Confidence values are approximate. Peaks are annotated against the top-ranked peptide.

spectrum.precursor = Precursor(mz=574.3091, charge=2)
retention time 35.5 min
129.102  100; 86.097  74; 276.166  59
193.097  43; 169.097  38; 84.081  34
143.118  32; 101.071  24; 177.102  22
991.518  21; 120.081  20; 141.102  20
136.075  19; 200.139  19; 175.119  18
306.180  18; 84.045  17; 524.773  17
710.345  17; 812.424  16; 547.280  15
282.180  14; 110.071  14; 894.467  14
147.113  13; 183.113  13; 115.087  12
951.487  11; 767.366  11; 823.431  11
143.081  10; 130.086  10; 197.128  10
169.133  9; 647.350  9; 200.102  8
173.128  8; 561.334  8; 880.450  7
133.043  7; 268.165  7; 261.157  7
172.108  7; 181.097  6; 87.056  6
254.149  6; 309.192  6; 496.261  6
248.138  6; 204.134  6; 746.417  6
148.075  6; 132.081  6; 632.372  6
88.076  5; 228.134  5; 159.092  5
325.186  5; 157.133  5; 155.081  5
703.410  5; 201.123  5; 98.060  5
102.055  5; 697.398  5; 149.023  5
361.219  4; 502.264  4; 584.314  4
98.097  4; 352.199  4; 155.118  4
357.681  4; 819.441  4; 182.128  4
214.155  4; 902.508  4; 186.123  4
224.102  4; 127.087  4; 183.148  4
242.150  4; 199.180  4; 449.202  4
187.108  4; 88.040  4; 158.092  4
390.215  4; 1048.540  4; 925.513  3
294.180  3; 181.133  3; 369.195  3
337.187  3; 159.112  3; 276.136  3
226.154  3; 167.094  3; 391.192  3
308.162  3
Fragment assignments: 175.119 -> y1+ +R; 276.166 -> y2+ +T; 391.192 -> y3+ +D; 547.280 -> y5+ +GV; 710.345 -> y6+ +Y; 823.431 -> y7+ +I; 894.467 -> y8+ +A; 991.518 -> y9+ +P; 496.261 -> y9++; 254.149 -> b2+ +(+57.02)-VP; 325.186 -> b3+ +A; 158.092 -> y1-NH3+; 129.102 -> a1+; 226.154 -> a2+; 282.180 -> internal-PAI; 502.264 -> internal-PAIYG; 86.097 -> imm(L/I); 88.040 -> imm(D); 136.075 -> imm(Y)
Top candidate: (+57.02)-VPAIYGVDTR
Chance of being right: 0.75
Next best: none of these, 0.25
Neutral mass: 1146.604 Da

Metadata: Experimental condition: genotype: wild type; material: liver. Protease: trypsin. Fragmentation mode: HCD.